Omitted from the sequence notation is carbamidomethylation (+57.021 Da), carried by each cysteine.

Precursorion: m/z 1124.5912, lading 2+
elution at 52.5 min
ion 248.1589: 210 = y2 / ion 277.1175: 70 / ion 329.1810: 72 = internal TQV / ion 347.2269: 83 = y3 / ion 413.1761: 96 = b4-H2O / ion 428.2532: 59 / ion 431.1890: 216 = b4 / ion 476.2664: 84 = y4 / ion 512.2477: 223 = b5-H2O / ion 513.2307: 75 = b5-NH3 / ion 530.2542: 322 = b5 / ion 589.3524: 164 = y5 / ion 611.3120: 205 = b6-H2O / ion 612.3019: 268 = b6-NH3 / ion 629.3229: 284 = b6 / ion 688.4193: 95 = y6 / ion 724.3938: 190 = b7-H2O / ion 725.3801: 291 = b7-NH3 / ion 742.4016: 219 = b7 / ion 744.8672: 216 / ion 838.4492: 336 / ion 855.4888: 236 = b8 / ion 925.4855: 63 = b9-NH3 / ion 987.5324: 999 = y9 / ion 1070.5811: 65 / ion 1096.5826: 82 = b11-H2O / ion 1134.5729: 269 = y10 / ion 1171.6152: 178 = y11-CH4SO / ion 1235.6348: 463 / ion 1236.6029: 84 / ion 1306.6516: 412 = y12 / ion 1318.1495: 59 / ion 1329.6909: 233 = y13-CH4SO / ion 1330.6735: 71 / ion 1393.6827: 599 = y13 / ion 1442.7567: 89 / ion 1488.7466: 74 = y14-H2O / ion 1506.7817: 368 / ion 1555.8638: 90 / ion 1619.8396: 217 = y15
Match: SNTQVVLLSATM[+15.9949]PSDVLEVTK
Certainty: 99%
Modifications: oxidation on M12; Formula: C96H166N24O35S; Intensity explained: 77%; Source protein: Eukaryotic initiation factor 4A-I (EIF4A1, P60842); Residues the ladder does not order: S1-Q4, A10-T11, P13-D15, T20-K21

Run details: The biological material was derived from Homo sapiens. Fragmentation used: HCD.